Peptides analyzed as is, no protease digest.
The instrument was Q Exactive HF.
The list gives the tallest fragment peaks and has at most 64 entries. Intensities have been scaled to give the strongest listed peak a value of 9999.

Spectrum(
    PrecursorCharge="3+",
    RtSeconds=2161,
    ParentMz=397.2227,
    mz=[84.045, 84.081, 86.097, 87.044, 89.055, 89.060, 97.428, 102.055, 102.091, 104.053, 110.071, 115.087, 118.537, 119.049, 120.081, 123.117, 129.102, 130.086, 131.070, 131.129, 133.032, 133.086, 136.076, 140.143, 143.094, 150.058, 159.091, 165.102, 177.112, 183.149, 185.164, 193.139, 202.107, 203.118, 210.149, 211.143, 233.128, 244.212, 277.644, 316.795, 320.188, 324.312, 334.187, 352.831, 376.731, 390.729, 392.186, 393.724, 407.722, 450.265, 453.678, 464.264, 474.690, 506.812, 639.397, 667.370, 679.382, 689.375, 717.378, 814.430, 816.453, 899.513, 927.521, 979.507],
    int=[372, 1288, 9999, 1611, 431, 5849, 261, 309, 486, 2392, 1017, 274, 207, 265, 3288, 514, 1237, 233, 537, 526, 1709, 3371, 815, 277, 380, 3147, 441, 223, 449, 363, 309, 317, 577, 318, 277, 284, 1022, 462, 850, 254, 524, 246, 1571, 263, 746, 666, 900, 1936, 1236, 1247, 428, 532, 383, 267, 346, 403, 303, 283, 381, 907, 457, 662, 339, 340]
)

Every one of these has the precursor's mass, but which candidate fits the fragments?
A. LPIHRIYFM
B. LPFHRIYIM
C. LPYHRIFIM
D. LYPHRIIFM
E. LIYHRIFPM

C (LPYHRIFIM). The b and y ions that match come to 3 for A, 5 for B, 10 for C, 6 for D and 1 for E.

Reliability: confident
Peak annotations:
150.058: y1
679.382: y5
816.453: y6
979.507: y7
211.143: b2
667.370: b5
334.187: b5^2
390.729: b6^2
927.521: b7
464.264: b7^2
183.149: a2
814.430: internal-PYHRIF
86.097: immonium L/I
104.053: immonium M
110.071: immonium H
120.081: immonium F
136.076: immonium Y